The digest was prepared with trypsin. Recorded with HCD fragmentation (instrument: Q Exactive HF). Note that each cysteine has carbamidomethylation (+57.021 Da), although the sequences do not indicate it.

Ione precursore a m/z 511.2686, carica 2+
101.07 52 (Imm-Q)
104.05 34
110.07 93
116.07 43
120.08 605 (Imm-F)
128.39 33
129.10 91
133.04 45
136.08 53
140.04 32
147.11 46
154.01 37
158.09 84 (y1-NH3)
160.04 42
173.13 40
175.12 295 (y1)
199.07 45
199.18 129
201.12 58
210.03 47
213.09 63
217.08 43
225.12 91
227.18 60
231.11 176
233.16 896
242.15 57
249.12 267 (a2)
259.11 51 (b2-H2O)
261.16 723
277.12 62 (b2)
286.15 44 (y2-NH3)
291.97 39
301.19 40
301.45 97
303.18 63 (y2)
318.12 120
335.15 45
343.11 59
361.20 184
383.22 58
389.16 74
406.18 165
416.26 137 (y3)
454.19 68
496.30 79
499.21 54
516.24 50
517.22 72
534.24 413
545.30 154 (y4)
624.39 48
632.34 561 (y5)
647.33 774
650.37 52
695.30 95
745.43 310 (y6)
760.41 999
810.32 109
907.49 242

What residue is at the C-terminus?
R (arginine).

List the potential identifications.
EFLSELQR
Probability: 99%
Competing matches: nothing close

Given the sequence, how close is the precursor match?
Against the calculated m/z of 511.2693, the error is -1.3 ppm.

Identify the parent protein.
Septin-type G domain-containing protein (A0A8D0U2U0), residues 417 to 424; the same sequence is also encoded elsewhere (other genes: 19).